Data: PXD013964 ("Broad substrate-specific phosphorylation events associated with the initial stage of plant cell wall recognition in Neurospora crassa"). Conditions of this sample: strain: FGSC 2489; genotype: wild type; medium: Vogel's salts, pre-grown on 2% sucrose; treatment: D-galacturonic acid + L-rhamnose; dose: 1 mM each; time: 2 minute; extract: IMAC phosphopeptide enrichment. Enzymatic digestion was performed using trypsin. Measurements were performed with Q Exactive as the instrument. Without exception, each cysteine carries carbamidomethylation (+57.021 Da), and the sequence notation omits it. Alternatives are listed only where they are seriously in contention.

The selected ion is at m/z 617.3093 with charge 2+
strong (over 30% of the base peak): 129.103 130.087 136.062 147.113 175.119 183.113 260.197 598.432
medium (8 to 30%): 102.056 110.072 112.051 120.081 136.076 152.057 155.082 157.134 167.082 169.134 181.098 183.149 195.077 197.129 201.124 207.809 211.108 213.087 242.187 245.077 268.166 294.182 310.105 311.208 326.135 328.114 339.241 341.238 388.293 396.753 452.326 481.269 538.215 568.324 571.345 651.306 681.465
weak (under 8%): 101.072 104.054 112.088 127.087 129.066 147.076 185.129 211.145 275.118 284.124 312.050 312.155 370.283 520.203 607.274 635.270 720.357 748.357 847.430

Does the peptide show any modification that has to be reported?
Yes: cyclisation to pyroglutamate on the N-terminus and phosphorylation on T5.

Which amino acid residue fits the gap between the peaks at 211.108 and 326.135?
The two peaks differ by 115.027; this matches aspartate (D), residue mass 115.027.

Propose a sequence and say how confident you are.
[Gln->pyro-Glu]-QVDET[Phospho]PIKLK
Posterior probability: 0.99

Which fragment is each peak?
y1-H2O = 129.103 | y1 = 147.113 | a2 = 183.113 | y1-NH3 = 130.087 | y2 = 260.197 | y5 = 598.432 | y3 = 388.293 | immonium E = 102.056 | b2 = 211.108 | prec-H3PO4(2+) = 568.324 | b3 = 326.135 | y6-H3PO4 = 681.465 | y2-H2O = 242.187 | PIK internal = 339.241 | y6-H3PO4(2+) = 341.238 | b5-H3PO4 = 538.215 | PIKL internal = 452.326 | b6-H3PO4 = 635.270 | immonium Q = 101.072 | y3-H2O = 370.283 | b7-H3PO4 = 748.357

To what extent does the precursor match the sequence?
theoretical_mz=617.3100; error=-1.1 ppm.

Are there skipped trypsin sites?
Cleavage did not occur after K8; the total is 1.